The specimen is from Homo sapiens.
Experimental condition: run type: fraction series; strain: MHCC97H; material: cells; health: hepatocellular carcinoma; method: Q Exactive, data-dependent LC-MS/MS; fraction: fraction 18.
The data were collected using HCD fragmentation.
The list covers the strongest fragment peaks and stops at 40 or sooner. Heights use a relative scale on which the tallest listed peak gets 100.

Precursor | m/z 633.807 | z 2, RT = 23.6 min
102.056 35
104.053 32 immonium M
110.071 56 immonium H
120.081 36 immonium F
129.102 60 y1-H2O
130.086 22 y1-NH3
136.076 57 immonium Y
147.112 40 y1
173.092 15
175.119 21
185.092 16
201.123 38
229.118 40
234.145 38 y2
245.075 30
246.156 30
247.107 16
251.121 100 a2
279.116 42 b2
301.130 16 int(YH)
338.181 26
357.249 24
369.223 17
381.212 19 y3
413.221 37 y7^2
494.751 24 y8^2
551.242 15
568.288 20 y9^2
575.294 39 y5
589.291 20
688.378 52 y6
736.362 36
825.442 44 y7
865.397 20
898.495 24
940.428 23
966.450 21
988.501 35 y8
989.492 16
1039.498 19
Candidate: MFYHLGHFSK - very high, 99%
PTMs: none; Theoretical neutral mass: 1265.6015 Da; Intensity explained: 61%; Bond coverage: 8 of 9; Protein: Lysosomal acid glucosylceramidase (GBA1, P04062); Organism: Homo sapiens; Residues whose order the peaks leave open: G6-H7